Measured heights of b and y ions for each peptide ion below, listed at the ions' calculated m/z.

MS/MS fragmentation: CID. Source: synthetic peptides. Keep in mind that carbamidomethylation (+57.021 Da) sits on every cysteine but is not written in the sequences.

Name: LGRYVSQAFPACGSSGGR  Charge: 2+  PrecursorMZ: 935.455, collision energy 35
289.162	1	y3
327.214	6	b3
376.194	3	y4
463.226	3	y5
490.277	5	b4
520.247	9	y6
533.740	1	y11^2+
560.301	1	b10^2+
589.346	10	b5
595.819	1	b11^2+
597.770	2	y12^2+
641.286	1	y13^2+
675.835	1	b12^2+
676.378	4	b6
680.278	10	y7
690.820	8	y14^2+
747.862	2	b14^2+
751.315	7	y8
772.352	1	y15^2+
791.378	1	b15^2+
804.436	14	b7
819.888	2	b16^2+
848.368	100	y9
850.402	14	y16^2+
875.473	27	b8
878.913	8	y17^2+
995.436	49	y10
1022.542	88	b9
1066.474	37	y11
1119.595	4	b10
1190.632	16	b11
1194.532	15	y12
1281.564	42	y13
1350.662	9	b12
1380.632	18	y14
1407.684	5	b13
1494.716	5	b14
1543.696	28	y15
1581.748	3	b15
1638.769	1	b16
1695.791	13	b17

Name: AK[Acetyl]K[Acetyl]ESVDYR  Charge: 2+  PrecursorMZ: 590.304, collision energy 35
175.119	2	y1
242.150	23	b2
338.182	27	y2
412.255	43	b3
453.209	36	y3
469.733	10	y7^2+
541.298	18	b4
552.278	12	y4
554.785	14	y8^2+
628.330	4	b5
639.310	41	y5
727.398	13	b6
768.352	62	y6
842.425	12	b7
938.458	100	y7
1005.489	4	b8

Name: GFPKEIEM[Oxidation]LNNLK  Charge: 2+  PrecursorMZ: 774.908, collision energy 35
374.240	2	y3
401.211	2	b7^2+
488.283	3	y4
559.287	4	b5
601.367	3	y5
624.337	2	y10^2+
645.313	3	b11^2+
672.863	100	y11^2+
701.855	6	b12^2+
746.397	6	y12^2+
748.402	12	y6
801.414	6	b7
877.445	8	y7
948.450	2	b8
990.529	10	y8
1061.534	3	b9
1119.571	13	y9
1175.577	2	b10
1247.666	2	y10
1289.620	2	b11
1344.719	2	y11
1402.703	3	b12

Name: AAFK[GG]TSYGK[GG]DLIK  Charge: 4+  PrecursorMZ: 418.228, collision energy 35
143.081	7	b2
147.113	3	y1
244.658	2	y4^2+
260.197	3	y2
266.648	4	b4^2+
290.150	2	b3
317.171	4	b5^2+
346.526	4	y8^3+
360.687	4	b6^2+
365.727	1	y5^2+
373.281	3	y3
380.208	5	y9^3+
394.237	8	y6^2+
394.868	8	b9^3+
433.211	2	b10^3+
442.219	2	b7^2+
460.921	8	y10^3+
475.769	21	y7^2+
488.308	4	y4
508.600	1	b12^3+
509.944	100	y11^3+
519.285	19	y8^2+
532.288	6	b4
533.623	11	y12^3+
569.809	21	y9^2+
633.336	1	b5
690.878	2	y10^2+
705.854	1	b11^2+
787.467	2	y6

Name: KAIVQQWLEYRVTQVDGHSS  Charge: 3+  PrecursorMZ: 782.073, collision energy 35
313.223	3	b3
387.162	12	y4
412.292	7	b4
484.290	4	b8^2+
502.189	9	y5
540.350	3	b5
543.270	3	y10^2+
601.258	7	y6
624.802	25	y11^2+
630.343	1	b10^2+
668.409	9	b6
689.323	9	y12^2+
708.393	61	b11^2+
729.316	42	y7
745.865	10	y13^2+
757.928	9	b12^2+
808.451	6	b13^2+
830.364	13	y8
838.905	9	y14^2+
854.488	6	b7
872.481	13	b14^2+
902.934	4	y15^2+
922.015	28	b15^2+
929.432	4	y9
966.964	10	y16^2+
967.572	19	b8
979.528	100	b16^2+
1008.039	39	b17^2+
1016.498	28	y17^2+
1073.040	36	y18^2+
1076.568	22	b18^2+
1085.533	4	y10
1096.615	22	b9
1108.558	59	y19^2+
1248.597	3	y11
1259.678	3	b10